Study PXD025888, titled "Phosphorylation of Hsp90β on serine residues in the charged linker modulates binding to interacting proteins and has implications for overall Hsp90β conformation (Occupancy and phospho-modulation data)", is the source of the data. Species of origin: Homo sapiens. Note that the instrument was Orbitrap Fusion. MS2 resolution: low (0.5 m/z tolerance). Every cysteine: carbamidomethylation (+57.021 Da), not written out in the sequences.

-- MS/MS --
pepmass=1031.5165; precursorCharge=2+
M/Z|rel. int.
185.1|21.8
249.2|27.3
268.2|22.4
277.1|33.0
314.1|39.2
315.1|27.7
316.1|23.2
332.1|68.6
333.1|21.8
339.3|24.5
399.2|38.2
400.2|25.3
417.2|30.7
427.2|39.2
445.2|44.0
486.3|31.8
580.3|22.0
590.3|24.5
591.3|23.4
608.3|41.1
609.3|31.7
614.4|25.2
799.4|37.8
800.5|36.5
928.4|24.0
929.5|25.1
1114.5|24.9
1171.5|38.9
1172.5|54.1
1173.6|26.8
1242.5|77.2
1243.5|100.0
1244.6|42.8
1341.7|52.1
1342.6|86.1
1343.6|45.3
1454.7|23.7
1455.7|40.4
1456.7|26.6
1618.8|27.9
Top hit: ESDIYIVANEEGQQFALK[Label:13C(6)15N(2)]
Probability correct: 0.99
Next best: none
Calculated mass: 2061.0146 Da
Error: +1.9 ppm
Share of listed intensity explained: 45%
Backbone bonds with an ion: 12 of 17
Protein's organism: Homo sapiens
Measured neutral mass: 2061.018 Da
Residues whose order the peaks leave open: E1-D3, N9-E10, G12-Q13, L17-K18
Assigned peaks:
268.2	y(2)
314.1	b(3)-H2O
332.1	b(3)
339.3	y(3)
417.2	a(4)
427.2	b(4)-H2O
445.2	b(4)
486.3	y(4)
580.3	a(5)
590.3	b(5)-H2O
608.3	b(5)
614.4	y(5)
799.4	y(7)
928.4	y(8)
1171.5	y(10)
1242.5	y(11)
1341.7	y(12)
1454.7	y(13)